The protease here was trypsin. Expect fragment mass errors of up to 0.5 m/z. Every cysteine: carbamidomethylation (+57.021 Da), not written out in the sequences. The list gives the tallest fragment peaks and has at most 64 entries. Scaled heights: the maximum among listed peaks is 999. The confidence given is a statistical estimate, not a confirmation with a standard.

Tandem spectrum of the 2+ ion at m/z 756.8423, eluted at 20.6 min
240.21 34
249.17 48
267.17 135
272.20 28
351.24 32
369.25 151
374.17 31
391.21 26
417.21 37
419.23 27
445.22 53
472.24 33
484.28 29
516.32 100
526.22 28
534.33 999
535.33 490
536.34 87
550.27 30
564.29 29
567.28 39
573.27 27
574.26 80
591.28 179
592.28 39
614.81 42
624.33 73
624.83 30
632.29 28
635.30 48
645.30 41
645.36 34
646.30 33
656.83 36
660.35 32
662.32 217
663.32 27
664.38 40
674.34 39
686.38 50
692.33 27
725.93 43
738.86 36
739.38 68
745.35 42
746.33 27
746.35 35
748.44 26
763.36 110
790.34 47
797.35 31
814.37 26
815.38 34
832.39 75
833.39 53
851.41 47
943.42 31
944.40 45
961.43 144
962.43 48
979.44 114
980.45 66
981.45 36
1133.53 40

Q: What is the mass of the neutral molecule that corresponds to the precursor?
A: Computed: 1511.670 Da. Method: (m/z − 1.00728) × 2.

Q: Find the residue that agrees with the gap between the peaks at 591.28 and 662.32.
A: The two peaks differ by 71.04; this matches alanine (A), residue mass 71.04.

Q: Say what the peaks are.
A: 534.33 (y_5+), 662.32 (b_6+), 591.28 (b_5+), 961.43 (b_9-H2O+), 267.17 (y_2+), 979.44 (b_9+), 763.36 (b_7+), 516.32 (y_5-H2O+), 574.26 (b_5-NH3+), 832.39 (b_8-H2O+), 980.45 (b_9+ iso1), 445.22 (b_4-NH3+), 249.17 (y_2-H2O+), 851.41 (y_8+), 745.35 (b_7-H2O+), 645.30 (b_6-NH3+), 1133.53 (b_11+), 592.28 (b_5+ iso1), 374.17 (b_3-NH3+), 419.23 (y_4-H2O+), 573.27 (b_5-H2O+), 663.32 (y_6+), 391.21 (b_3+)

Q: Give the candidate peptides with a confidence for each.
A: QDFAEATSEPGLTF - very strong

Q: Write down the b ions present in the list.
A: b3, b5, b6, b7, b9 and b11.

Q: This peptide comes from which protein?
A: Saccharopepsin (PEP4, P07267), residues 176 to 189.